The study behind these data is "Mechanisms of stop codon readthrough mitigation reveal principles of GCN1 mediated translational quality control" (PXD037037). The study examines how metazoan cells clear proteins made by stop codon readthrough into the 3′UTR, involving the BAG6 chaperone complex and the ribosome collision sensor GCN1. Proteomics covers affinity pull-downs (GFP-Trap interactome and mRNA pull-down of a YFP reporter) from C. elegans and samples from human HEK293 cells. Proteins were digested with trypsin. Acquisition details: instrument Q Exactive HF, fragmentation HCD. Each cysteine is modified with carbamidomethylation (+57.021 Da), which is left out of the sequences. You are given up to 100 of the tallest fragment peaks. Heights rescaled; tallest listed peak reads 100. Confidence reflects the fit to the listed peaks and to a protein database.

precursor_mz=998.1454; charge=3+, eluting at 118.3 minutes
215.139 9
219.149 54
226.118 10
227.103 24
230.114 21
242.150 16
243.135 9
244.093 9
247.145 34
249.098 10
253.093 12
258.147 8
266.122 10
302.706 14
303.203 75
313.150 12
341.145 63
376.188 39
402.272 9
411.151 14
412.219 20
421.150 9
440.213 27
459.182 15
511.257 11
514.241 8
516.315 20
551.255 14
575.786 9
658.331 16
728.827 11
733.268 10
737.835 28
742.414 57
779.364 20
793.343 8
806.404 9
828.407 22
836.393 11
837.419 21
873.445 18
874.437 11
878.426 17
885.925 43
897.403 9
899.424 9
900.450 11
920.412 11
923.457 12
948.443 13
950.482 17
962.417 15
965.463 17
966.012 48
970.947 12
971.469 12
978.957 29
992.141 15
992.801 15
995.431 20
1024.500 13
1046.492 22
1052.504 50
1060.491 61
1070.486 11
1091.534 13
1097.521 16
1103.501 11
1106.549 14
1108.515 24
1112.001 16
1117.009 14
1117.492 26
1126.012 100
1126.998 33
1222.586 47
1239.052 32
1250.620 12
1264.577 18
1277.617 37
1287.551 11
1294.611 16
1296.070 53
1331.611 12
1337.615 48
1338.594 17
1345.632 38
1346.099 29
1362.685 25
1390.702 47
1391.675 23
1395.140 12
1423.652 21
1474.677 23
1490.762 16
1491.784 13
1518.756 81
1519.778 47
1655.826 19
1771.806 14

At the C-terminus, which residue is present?
The residue is lysine (K).

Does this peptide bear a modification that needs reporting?
Reportable modification: yes; deamidation on N14.

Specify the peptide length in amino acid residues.
It contains 25 residues.

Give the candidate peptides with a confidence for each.
VFEYIDREPQIQHN[+0.9840]GEYMPENVVGK [very strong]

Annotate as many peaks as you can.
[(219.149, "a2"), (226.118, "int PQ"), (227.103, "int EP"), (242.150, "int QI"), (244.093, "int EN"), (247.145, "b2"), (253.093, "int HN[+0.9840]"), (303.203, "y3"), (341.145, "int PEN"), (376.188, "b3"), (402.272, "y4"), (440.213, "int PENV"), (516.315, "y5"), (728.827, "y13-H2O^2"), (737.835, "y13^2"), (742.414, "y7"), (793.343, "y14-NH3^2"), (828.407, "b13^2"), (873.445, "y8"), (885.925, "b14^2"), (923.457, "b7"), (970.947, "y17^2"), (978.957, "b16^2"), (992.141, "prec-H2O^3"), (1052.504, "b8"), (1060.491, "b17^2"), (1117.009, "b18-H2O^2"), (1117.492, "b18-NH3^2"), (1126.012, "b18^2"), (1222.586, "y11"), (1239.052, "b20^2"), (1277.617, "b10"), (1287.551, "b21-NH3^2"), (1296.070, "b21^2"), (1337.615, "y12"), (1345.632, "b22^2"), (1390.702, "b11"), (1395.140, "b23^2"), (1423.652, "b24^2"), (1474.677, "y13"), (1490.762, "a12"), (1518.756, "b12"), (1655.826, "b13")]

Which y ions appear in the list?
y3, y4, y5, y7, y8, y11, y12, y13 and y17.

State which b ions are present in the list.
b2, b3, b7, b8, b10, b11, b12, b13, b14, b16, b17, b18, b20, b21, b22, b23 and b24.